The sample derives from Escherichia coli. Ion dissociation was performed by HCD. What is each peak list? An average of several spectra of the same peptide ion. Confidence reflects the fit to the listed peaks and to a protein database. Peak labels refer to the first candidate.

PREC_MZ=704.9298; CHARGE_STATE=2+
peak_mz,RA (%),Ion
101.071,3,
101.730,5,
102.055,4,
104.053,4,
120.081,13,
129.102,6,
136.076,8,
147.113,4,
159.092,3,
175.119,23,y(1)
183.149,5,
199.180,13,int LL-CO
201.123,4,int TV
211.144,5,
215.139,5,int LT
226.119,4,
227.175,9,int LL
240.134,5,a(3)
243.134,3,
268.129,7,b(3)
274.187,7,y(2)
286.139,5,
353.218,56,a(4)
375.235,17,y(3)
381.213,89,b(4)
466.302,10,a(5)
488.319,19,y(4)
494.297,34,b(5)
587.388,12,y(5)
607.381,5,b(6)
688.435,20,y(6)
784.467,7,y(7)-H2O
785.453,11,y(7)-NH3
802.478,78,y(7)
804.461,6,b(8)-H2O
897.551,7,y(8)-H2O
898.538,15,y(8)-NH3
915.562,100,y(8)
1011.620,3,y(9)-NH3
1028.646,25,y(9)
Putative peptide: Q(-17.03)GVLLLNTVLTVR (prob. 99%)
PTMs: cyclisation to pyroglutamate on Q1; Monoisotopic mass: 1407.8449 Da; Cleavages seen: 10 of 12; From protein: Uracil-DNA glycosylase (ung, P12295); Location: 117-129; Order not shown by the fragments: Q1-V3